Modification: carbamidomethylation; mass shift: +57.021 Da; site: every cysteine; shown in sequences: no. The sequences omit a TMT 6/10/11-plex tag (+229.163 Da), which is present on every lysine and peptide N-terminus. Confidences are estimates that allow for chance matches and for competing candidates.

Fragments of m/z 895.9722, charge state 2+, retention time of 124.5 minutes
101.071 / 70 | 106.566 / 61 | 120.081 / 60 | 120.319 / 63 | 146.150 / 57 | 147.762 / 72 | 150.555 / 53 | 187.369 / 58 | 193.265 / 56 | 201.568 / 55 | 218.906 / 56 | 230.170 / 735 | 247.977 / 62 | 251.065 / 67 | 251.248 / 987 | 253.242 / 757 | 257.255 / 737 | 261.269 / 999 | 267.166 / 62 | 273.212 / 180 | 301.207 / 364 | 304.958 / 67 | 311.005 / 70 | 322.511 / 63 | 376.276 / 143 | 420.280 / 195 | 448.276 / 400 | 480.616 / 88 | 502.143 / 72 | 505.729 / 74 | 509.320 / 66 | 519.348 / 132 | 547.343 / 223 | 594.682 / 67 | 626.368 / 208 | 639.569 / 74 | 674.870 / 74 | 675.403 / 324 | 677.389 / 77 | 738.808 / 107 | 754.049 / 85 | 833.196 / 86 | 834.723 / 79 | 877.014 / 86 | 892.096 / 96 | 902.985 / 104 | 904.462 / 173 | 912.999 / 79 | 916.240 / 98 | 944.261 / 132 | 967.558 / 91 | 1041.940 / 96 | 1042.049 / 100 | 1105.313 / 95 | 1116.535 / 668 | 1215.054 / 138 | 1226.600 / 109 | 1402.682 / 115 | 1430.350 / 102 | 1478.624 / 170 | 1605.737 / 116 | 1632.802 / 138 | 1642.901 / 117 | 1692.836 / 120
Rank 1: AFVQPDYDYSK
Probability correct: 99%
Next best: nothing close
PTMs: only the fixed ones
Error: +0.3 ppm
Explained intensity: 35%
Cleavages seen: 7 of 10
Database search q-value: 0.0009
Protein match: MAGUK p55 subfamily member 6 (MGAL_10B005294, A0A8B6DCW7)
Taxon: Mytilus galloprovincialis
Order not shown by the fragments: P5-D6, Y7-D8, Y9-S10
Fragment assignments: 376.28 -> y1; 626.37 -> y3; 904.46 -> y5; 1116.54 -> y7; 301.21 -> b1; 448.28 -> b2; 547.34 -> b3; 675.40 -> b4; 1226.60 -> y8-H2O; 273.21 -> a1; 420.28 -> a2; 519.35 -> a3; 101.07 -> imm Q; 120.08 -> imm F; 230.17 -> tag ion

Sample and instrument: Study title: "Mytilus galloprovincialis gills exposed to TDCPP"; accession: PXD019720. Biological source: Mytilus galloprovincialis. The sample: run type: fraction series; material: gills; mixed conditions: control, solvent control (acetone) and TDCPP 10 µg/L at 7 and 28 days; extract: high pH reversed-phase peptide fraction; fraction: fraction 5. The peptides come from proteins digested with trypsin. Acquired on LTQ Orbitrap Elite.